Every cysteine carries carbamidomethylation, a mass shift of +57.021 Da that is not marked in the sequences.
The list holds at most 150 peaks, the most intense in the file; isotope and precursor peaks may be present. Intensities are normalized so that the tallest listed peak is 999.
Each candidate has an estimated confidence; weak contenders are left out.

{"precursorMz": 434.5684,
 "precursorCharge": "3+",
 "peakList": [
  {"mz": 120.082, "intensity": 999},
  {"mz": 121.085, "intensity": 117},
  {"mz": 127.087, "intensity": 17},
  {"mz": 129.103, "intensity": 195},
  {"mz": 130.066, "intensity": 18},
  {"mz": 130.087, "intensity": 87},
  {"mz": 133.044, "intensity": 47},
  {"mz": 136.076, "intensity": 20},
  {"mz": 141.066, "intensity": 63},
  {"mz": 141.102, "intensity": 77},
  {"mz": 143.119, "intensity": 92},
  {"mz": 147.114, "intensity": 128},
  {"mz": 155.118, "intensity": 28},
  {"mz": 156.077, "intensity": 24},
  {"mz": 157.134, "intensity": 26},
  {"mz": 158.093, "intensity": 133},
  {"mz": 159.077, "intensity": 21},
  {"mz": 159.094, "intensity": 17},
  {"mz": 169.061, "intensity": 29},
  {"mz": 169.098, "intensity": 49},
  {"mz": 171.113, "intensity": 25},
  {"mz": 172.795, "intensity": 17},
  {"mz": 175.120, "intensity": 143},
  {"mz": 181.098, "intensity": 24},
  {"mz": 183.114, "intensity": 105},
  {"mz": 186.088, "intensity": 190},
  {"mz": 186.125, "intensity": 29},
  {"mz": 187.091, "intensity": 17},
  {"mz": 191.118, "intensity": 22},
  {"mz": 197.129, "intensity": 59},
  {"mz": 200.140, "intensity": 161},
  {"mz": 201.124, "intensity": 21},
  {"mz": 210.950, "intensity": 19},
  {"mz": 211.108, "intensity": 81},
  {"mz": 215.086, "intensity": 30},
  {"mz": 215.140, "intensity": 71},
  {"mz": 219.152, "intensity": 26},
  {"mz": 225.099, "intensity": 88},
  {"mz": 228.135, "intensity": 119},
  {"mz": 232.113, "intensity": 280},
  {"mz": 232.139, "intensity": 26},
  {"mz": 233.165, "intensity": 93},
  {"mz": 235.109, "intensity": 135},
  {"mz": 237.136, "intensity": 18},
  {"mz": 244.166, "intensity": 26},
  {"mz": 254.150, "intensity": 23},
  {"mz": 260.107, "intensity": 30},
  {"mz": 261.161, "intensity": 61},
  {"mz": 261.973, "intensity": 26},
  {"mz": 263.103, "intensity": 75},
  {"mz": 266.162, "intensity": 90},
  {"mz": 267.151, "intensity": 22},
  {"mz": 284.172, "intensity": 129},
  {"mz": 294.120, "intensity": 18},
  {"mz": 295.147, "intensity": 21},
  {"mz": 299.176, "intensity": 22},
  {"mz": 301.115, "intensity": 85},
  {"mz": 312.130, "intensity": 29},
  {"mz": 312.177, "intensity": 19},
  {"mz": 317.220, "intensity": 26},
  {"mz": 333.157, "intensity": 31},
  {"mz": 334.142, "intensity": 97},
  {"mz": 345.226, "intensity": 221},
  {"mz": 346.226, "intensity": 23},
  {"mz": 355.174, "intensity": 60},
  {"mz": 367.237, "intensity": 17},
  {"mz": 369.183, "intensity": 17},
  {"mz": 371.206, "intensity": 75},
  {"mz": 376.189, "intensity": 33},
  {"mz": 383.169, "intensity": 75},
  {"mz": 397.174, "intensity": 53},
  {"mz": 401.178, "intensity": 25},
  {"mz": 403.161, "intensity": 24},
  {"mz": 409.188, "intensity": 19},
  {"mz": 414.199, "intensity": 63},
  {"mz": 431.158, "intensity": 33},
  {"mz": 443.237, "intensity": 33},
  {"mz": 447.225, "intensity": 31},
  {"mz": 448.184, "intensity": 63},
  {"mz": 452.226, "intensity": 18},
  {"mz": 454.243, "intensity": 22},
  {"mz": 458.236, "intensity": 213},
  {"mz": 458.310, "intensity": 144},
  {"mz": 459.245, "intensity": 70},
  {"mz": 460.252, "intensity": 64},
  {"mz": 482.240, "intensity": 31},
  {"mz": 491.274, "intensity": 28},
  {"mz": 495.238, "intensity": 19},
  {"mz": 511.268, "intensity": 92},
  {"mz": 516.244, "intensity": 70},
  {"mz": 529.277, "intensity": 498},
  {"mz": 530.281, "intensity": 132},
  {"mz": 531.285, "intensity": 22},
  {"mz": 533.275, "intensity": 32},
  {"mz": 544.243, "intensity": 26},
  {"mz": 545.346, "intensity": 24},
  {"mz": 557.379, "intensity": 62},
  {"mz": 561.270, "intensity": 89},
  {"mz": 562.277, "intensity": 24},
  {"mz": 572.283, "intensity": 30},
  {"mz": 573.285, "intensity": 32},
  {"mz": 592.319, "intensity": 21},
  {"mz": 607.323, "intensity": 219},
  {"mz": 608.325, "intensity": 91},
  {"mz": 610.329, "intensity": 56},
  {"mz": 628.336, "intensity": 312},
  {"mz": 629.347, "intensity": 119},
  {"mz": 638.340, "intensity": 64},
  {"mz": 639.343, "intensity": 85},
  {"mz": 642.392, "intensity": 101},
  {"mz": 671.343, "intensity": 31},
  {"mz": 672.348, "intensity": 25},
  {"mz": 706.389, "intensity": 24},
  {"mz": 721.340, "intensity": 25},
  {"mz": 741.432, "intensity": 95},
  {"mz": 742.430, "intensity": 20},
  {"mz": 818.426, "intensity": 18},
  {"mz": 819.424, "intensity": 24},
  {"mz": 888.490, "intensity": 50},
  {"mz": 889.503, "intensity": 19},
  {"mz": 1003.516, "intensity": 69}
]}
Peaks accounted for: imm F at 120.082, y5 at 529.277, y6 at 628.336, y4 at 458.236, y1-H2O at 129.103, int NA at 186.088, a2 at 200.140, int DF-CO at 235.109, int NA-CO at 158.093, y5 M+1 at 530.281, y2 at 284.172, y1 at 147.114, b2 at 228.135, imm F M+1 at 121.085, int ADF at 334.142, y7 at 741.432, int FL-CO at 233.165, int VA-CO at 143.119, y5-H2O at 511.268, y2-H2O at 266.162, b5 at 561.270, int SH at 225.099, y1-NH3 at 130.087, int NAD at 301.115, b2-NH3 at 211.108, int ASSH at 383.169, int DF at 263.103, y3 at 371.206, y9 at 1003.516, int NADF at 448.184, int AS-H2O at 141.066, b4 at 414.199, int FL at 261.161, y6-H2O at 610.329, b4-NH3 at 397.174, y8 at 888.490, int DFL at 376.189, a5 at 533.275, int ADFL at 447.225, int SSH at 312.130, b5-NH3 at 544.243, int VA at 171.113, b5 M+1 at 562.277, y5 M+2 at 531.285, b3 at 299.176, y2-NH3 at 267.151, int AS at 159.077, y7 M+1 at 742.430, int SSH-H2O at 294.120, int NA M+1 at 187.091
Match: LNADFLVASSHK
Assignment confidence: 99%
Also possible: none close
Formula: C58H92N16O18
Theoretical neutral mass: 1300.6776 Da
Precursor error: +4.5 ppm
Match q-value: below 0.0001
Protein: Cysteine desulfurase 1, chloroplastic (NFS2, Q93WX6)
Protein positions: 264-275
Observed mass: 1300.683 Da

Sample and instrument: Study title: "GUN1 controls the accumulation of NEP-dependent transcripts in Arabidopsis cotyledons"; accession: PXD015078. The sample was prepared from Arabidopsis thaliana. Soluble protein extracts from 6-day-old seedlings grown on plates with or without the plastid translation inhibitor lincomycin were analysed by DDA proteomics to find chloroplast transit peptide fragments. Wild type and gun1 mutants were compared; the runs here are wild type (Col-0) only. Sample details: strain: Col-0; genotype: wild type; material: seedlings (cotyledons); treatment: lincomycin; time: 6 days after sowing; extract: soluble protein fraction. Digestion enzyme: trypsin. MS used: Q Exactive.